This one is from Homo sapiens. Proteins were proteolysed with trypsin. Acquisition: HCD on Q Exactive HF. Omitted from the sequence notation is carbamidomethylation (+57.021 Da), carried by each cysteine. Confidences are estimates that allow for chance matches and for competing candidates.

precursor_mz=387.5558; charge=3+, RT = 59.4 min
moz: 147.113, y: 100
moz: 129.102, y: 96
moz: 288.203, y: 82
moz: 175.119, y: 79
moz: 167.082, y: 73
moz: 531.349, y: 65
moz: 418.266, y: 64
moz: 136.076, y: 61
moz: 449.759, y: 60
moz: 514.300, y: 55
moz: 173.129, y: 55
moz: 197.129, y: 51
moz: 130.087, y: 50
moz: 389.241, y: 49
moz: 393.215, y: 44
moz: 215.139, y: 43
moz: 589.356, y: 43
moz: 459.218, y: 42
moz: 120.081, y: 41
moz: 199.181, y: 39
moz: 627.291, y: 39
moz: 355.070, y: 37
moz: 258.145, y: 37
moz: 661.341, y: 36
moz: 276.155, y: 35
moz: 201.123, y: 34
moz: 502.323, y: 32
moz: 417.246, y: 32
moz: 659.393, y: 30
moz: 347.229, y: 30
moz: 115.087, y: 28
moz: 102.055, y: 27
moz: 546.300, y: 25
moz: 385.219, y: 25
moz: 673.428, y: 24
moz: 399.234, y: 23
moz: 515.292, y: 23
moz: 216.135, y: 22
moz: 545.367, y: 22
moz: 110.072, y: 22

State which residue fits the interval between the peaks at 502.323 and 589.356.
gap=87.033; residue=serine (S); residue mass=87.032

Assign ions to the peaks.
102.06 -> imm(E), 129.10 -> y1-H2O, 130.09 -> y1-NH3, 147.11 -> y1, 216.14 -> b2, 258.15 -> y2-H2O, 276.16 -> y2, 389.24 -> y3, 459.22 -> b4, 502.32 -> y4, 589.36 -> y5

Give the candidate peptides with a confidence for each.
SKENISLLEK [99%]